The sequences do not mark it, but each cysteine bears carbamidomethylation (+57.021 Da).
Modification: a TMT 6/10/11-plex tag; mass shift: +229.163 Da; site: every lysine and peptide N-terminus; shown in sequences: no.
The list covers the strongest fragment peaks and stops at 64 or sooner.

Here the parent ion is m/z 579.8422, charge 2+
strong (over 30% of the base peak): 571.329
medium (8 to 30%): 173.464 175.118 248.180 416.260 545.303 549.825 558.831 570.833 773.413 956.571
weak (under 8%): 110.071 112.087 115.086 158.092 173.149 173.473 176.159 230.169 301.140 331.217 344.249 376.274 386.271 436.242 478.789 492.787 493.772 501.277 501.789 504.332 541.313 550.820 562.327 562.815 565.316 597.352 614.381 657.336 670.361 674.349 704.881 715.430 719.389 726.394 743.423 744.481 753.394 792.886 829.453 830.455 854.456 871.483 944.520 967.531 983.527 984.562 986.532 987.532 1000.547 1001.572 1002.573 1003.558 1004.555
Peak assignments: y1 = 175.118; y3 = 416.260; y4 = 545.303; y5 = 674.349; y6 = 773.413; b1 = 386.271; b3 = 614.381; b4 = 743.423; b5 = 871.483; b5++ = 436.242; b6 = 984.562; b6++ = 492.787; y1-NH3 = 158.092; b3-NH3 = 597.352; b4-NH3 = 726.394; b5-NH3 = 854.456; b6-NH3 = 967.531; a4 = 715.430; a6 = 956.571; prec-H2O++ = 570.833; prec-NH3++ = 571.329; imm R-NH3 = 112.087; cleaved tag = 230.169
Proposed peptide: RVEEQIR
Assignment confidence: 99%
Modified residues: only the fixed ones | Monoisotopic mass: 1157.6720 Da | Explained intensity: 60% | Cleavages seen: 6 of 6 | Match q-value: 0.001 | Source protein: Uncharacterized protein (CTHT_0060140, G0SEY5) | Precursor neutral mass: 1157.670 Da

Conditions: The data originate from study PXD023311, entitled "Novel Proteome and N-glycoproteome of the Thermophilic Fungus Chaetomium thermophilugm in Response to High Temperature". The sample was obtained from Thermochaetoides thermophila. Recorded for this sample: strain: CGMCC 3.17990; material: mycelium; medium: CCM medium; time: 3 days growth; temperature: 30, 50 and 55 °C mixed in one TMT set; fraction: 12. Proteins were cut into peptides with trypsin. Fragmentation was carried out by HCD, with Q Exactive Plus as the instrument.